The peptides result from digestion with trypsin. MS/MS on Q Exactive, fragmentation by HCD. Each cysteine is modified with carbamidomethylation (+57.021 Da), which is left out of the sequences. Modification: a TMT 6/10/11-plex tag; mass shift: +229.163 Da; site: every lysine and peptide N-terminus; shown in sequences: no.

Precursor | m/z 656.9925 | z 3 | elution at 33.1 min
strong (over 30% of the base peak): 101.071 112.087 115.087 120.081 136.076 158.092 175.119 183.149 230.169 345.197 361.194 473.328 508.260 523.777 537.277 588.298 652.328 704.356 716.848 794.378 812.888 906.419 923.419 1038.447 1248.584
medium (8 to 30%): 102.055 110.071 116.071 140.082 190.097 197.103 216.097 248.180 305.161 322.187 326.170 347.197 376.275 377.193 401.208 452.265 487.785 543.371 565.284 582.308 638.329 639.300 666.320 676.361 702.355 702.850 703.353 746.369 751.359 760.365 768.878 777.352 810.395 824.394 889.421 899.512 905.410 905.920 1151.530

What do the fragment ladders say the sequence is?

Charge 3+ and m/z 656.9925 put the neutral mass of the precursor at 1967.956 Da.

y ions read from the C-terminal end; the starting point is water plus a proton (19.018):
y1 175.119: +156.101 = R
y2 322.187: +147.068 = F
y4 537.277: +215.090 = a gap, perhaps N + T, or Q + S
y5 666.320: +129.043 = E
y6 794.378: +128.058 = Q
y7 923.419: +129.041 = E
y8 1038.447: +115.028 = D
y9 1151.530: +113.083 = L/I
y10 1248.584: +97.054 = P
Between the last y ion and the whole peptide (MH+): 720.38 = an unread stretch

b-ion series, N-terminus onward, starting at 1.007 (a proton):
b1 345.197: +344.190 = D with the terminal +229.16
b2 508.260: +163.063 = Y
b3 565.284: +57.024 = G

From b 565.284, y 1248.584 and the neutral mass: 156.10 = R

Partial sequence: DYGRPLDEQE[215.090]FR. L stands for leucine or isoleucine, which have the same mass.

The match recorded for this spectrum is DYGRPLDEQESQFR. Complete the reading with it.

215.090 = SQ (calculated 215.091)
Its calculated mass is 1967.954 Da, and the precursor gives 1967.956.

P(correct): 0.99
Annotated peaks: 175.119 -> y1, 322.187 -> y2, 537.277 -> y4, 666.320 -> y5, 794.378 -> y6, 923.419 -> y7, 1038.447 -> y8, 1151.530 -> y9, 1248.584 -> y10, 702.850 -> y11^2+, 812.888 -> y13^2+, 345.197 -> b1, 508.260 -> b2, 565.284 -> b3, 361.194 -> b4^2+, 523.777 -> b7^2+, 588.298 -> b8^2+, 652.328 -> b9^2+, 716.848 -> b10^2+, 760.365 -> b11^2+, 824.394 -> b12^2+, 158.092 -> y1-NH3, 305.161 -> y2-NH3, 777.352 -> y6-NH3, 905.410 -> y7-H2O, 704.356 -> b4-NH3, 401.208 -> b5-NH3^2+, 751.359 -> b11-H2O^2+, 889.421 -> b13-NH3^2+, 216.097 -> SQ internal, 326.170 -> PLD internal, 377.193 -> YGR internal, 101.071 -> imm Q, 102.055 -> imm E, 112.087 -> imm R-NH3, 120.081 -> imm F, 136.076 -> imm Y, 230.169 -> tag ion, 703.353 -> y11^2+ isotope